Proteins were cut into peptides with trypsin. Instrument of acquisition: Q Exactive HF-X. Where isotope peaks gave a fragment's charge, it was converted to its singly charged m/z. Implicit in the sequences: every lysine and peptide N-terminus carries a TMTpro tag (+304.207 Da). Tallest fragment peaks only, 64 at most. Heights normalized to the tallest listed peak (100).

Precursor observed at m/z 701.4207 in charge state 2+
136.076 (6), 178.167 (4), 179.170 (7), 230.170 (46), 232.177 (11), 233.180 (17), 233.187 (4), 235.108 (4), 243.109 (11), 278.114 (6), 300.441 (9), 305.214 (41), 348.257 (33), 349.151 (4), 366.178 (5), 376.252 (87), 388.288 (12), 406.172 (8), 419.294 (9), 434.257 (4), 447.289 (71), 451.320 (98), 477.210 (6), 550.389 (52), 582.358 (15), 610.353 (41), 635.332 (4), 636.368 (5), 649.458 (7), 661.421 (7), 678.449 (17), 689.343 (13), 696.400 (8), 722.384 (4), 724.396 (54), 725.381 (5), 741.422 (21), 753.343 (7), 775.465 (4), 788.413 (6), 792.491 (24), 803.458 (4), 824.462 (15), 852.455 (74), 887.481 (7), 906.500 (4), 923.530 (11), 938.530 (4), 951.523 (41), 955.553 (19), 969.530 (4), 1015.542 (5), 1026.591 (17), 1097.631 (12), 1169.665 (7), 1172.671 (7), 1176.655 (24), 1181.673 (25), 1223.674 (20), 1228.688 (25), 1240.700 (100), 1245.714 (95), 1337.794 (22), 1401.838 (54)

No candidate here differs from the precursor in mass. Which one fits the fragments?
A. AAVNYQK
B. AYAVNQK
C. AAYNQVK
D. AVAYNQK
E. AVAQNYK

Answer: C (AAYNQVK). Count the b and y ions that match: 6 for A, 6 for B, 12 for C, 4 for D and 4 for E.

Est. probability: 99%
Fragment annotation: y1 at 451.320; y2 at 550.389; y3 at 678.449; y4 at 792.491; y5 at 955.553; y6 at 1026.591; b1 at 376.252; b2 at 447.289; b3 at 610.353; b4 at 724.396; b5 at 852.455; b6 at 951.523; y3-NH3 at 661.421; y4-NH3 at 775.465; y5-NH3 at 938.530; a1 at 348.257; a2 at 419.294; a3 at 582.358; a4 at 696.400; a5 at 824.462; a6 at 923.530; parent at 1401.838; int(AY) at 235.108; int(NQ) at 243.109; int(YN) at 278.114; int(AYN) at 349.151; int(YNQ) at 406.172; int(AYNQ) at 477.210; Y immonium at 136.076; cleaved tag at 305.214